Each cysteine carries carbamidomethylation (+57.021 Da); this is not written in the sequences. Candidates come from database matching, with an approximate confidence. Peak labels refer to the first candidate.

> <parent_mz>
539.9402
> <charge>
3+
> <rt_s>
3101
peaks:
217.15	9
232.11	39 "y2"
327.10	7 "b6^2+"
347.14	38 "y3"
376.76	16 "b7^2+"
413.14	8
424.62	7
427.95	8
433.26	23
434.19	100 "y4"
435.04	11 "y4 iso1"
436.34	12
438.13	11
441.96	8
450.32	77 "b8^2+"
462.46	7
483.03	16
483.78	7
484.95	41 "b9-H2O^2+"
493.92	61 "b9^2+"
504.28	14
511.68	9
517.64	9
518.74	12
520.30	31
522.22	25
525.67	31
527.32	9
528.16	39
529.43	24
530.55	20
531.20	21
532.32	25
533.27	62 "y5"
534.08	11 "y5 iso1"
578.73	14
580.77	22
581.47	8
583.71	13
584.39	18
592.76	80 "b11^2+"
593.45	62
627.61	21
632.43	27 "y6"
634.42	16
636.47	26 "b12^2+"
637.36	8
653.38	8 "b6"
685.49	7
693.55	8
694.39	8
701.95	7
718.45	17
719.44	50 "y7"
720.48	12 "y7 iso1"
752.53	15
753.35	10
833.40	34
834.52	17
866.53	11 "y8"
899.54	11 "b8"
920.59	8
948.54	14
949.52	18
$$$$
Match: KDHSGQVFSVVSN(deam)GR [98%]
Monoisotopic mass: 1616.7907 Da; Precursor mass error: +5.0 ppm; Matched intensity: 48%; Cleavages seen: 8 of 14; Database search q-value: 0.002; Observed mass: 1616.799 Da; Stretches of unproven order: K1-Q6, G14-R15

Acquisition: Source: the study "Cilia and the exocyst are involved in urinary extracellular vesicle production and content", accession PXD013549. The sample analysed here came from Canis lupus familiaris. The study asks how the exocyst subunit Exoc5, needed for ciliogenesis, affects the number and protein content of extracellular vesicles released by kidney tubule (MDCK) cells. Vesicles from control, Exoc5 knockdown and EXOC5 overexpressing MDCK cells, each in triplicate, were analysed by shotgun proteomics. Sample details: strain: MDCK; material: extracellular vesicles from conditioned medium; medium: MEM with 5% exosome-depleted FBS; extract: ultracentrifugation pellet, tryptic digest. Digestion enzyme: trypsin. Spectra from LTQ Orbitrap Elite. Expect fragment mass errors of up to 0.5 m/z.